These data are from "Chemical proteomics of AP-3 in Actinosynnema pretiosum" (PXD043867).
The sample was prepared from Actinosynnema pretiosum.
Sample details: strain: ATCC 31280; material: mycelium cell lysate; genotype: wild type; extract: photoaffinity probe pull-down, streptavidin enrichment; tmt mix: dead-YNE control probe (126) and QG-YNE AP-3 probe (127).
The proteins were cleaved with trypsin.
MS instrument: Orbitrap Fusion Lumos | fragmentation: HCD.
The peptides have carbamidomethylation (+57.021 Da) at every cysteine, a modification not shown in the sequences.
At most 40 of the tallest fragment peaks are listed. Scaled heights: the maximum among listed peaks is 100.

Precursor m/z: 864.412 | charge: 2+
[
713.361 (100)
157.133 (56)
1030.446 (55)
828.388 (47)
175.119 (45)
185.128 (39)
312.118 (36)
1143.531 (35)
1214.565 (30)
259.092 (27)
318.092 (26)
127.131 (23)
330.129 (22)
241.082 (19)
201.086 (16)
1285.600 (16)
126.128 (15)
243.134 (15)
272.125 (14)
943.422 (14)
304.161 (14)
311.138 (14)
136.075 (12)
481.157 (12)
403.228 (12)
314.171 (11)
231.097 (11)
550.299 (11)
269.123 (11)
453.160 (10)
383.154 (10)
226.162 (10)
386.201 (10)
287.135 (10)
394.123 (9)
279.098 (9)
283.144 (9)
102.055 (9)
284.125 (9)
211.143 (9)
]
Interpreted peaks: 175.119 -> y1 | 304.161 -> y2 | 403.228 -> y3 | 550.299 -> y4 | 713.361 -> y5 | 828.388 -> y6 | 943.422 -> y7 | 1030.446 -> y8 | 1143.531 -> y9 | 1214.565 -> y10 | 1285.600 -> y11 | 185.128 -> b2 | 314.171 -> b3 | 287.135 -> y2-17 | 386.201 -> y3-17 | 157.133 -> a2 | 201.086 -> int. EA | 231.097 -> int. EE-28 | 241.082 -> int. EE-18 | 243.134 -> int. LE | 259.092 -> int. EE | 272.125 -> int. EAA | 279.098 -> int. DY | 283.144 -> int. YF-28 | 311.138 -> int. YF | 312.118 -> int. EEA-18 | 318.092 -> int. SDD | 330.129 -> int. EEA | 394.123 -> int. DDY | 481.157 -> int. SDDY | 102.055 -> immonium E | 136.075 -> immonium Y
Shortlist:
* ALEEAALSDDYFVER (prob. 99%)
Modifications: none; Chemical formula: C76H114N18O28; Cleavages seen: 13 of 14; Protein: Citrate synthase (KCV87_17895, A0AA45L1K0); Position in protein: 351-365; Protein's organism: Actinosynnema pretiosum; Precursor neutral mass: 1726.809 Da; Order not shown by the fragments: A1-L2